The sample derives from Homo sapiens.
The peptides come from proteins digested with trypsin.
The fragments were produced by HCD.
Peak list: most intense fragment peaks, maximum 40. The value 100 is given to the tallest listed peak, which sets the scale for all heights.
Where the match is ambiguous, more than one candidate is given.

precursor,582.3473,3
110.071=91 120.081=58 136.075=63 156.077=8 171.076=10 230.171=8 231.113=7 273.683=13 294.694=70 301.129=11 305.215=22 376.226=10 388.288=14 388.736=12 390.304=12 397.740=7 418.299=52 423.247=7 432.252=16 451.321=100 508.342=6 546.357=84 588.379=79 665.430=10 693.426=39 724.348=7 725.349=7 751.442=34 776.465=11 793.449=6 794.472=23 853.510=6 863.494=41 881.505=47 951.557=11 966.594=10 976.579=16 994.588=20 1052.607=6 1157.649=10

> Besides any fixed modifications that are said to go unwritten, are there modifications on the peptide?
Yes, a TMTpro tag on the N-terminus and a TMTpro tag on K9.

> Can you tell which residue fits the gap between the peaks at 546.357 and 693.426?
The gap amounts to 147.069; the matching residue is phenylalanine (F) at residue mass 147.068.

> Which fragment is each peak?
mz,ion
451.321,y(1)
588.379,y(2)
294.694,y(2) 2+
751.442,y(3)
376.226,y(3) 2+
951.557,y(5)
1052.607,y(6)
418.299,b(1)
546.357,b(2)
693.426,b(3)
794.472,b(4)
881.505,b(5)
994.588,b(6)
1157.649,b(7)
776.465,b(4)-H2O
863.494,b(5)-H2O
976.579,b(6)-H2O
390.304,a(1)
665.430,a(3)
853.510,a(5)
966.594,a(6)
301.129,internal YH
110.071,immonium H
120.081,immonium F
136.075,immonium Y
305.215,cleaved tag

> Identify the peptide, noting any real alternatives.
(tmtpro)-IQFTSLYHK(tmtpro) [confident, 99%]

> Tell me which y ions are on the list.
y1, y2, y3, y5 and y6.

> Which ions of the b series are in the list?
b1, b2, b3, b4, b5, b6 and b7.

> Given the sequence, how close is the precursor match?
The theoretical value, m/z 582.3462, yields a relative error of +1.8 ppm.

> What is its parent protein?
Forkhead box protein K1 (FOXK1, P85037), residues 199 to 207.